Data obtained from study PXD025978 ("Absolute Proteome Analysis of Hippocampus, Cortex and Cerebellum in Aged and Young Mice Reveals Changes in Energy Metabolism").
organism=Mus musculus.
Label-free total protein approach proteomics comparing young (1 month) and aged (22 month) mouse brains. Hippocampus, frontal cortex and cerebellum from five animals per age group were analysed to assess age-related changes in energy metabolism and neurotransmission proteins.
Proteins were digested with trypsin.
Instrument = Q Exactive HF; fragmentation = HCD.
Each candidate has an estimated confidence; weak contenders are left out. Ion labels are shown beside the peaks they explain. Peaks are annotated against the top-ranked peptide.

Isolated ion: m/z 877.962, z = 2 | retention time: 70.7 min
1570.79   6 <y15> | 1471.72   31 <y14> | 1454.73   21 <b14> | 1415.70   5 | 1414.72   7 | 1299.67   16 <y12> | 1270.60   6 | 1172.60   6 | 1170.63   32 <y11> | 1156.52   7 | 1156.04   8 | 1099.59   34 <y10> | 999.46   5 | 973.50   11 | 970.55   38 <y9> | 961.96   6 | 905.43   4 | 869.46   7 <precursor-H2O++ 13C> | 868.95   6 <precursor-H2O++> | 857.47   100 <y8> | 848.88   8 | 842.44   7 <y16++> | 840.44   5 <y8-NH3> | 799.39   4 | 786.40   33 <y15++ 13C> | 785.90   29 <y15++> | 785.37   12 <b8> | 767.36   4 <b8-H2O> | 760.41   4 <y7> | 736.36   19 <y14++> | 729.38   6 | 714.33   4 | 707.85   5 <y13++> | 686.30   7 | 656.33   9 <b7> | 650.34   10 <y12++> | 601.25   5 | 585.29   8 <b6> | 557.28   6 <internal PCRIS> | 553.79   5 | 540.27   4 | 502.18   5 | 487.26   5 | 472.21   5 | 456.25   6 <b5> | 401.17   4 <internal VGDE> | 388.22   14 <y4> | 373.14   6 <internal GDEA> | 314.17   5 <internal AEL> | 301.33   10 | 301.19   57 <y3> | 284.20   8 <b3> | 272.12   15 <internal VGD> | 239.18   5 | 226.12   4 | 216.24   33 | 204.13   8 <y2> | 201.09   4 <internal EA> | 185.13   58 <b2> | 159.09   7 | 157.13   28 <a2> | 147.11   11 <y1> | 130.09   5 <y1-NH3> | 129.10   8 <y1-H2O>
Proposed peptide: ALVGDEAELPCRISPGK
Estimated probability: 99%
Other candidates: none found
PTMs: none | Calculated monoisotopic mass: 1753.9033 Da | Intensity explained: 79% | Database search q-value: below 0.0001 | Residues the ladder does not order: C11-I13